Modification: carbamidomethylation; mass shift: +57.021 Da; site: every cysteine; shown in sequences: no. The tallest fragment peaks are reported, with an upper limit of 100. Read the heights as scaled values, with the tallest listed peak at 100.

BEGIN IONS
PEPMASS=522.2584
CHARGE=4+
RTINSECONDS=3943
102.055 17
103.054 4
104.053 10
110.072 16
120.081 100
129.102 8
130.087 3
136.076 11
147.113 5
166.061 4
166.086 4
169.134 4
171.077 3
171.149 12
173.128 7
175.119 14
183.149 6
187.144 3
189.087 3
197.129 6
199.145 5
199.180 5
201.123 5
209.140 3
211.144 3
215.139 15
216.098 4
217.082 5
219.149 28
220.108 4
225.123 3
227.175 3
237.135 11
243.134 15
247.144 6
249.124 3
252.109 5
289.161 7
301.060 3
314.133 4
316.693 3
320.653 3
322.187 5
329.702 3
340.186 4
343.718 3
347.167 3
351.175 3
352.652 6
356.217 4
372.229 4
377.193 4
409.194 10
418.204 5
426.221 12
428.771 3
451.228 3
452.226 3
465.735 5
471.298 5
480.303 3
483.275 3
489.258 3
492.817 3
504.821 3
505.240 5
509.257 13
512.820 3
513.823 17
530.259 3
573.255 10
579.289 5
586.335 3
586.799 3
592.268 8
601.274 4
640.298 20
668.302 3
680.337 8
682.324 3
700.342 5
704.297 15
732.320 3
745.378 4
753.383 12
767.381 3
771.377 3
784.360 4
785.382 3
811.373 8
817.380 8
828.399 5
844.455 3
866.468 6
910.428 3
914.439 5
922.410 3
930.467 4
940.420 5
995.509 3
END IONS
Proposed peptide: FVVHNTSELELLMM(ox)HNR [95%]
Theoretical neutral mass: 2085.0136 Da
Precursor mass error: -4.3 ppm
Explained intensity: 52%
Backbone bonds with an ion: 11 of 16
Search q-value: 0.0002
Species: Arabidopsis thaliana
Peak annotations:
  175.12 y1+
  289.16 y2+
  426.22 y3+
  573.26 y4+
  704.30 y5+
  352.65 y5++
  817.38 y6+
  409.19 y6++
  930.47 y7+
  465.74 y7++
  530.26 y8++
  586.80 y9++
  247.14 b2+
  483.28 b4+
  914.44 b8+
  509.26 y4-CH4SO+
  640.30 y5-CH4SO+
  320.65 y5-CH4SO++
  753.38 y6-CH4SO+
  377.19 y6-CH4SO++
  866.47 y7-CH4SO+
  995.51 y8-CH4SO+
  767.38 b7-H2O+
  219.15 a2+
  351.18 internal-VHN
  356.22 internal-LEL
  452.23 internal-VHNT
  102.06 E immonium
  104.05 M immonium
  110.07 H immonium
  120.08 F immonium

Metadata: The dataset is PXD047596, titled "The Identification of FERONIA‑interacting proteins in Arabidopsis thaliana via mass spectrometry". Source organism: Arabidopsis thaliana. Immunoprecipitated proteins on beads denatured in GdmCl, filter-aided trypsin digestion, C18 StageTip desalting; nanoLC C18 90 min gradient, Orbitrap data-dependent top-20 HCD MS/MS. Proteins were subjected to digestion with trypsin. Setup: Q Exactive HF-X, HCD.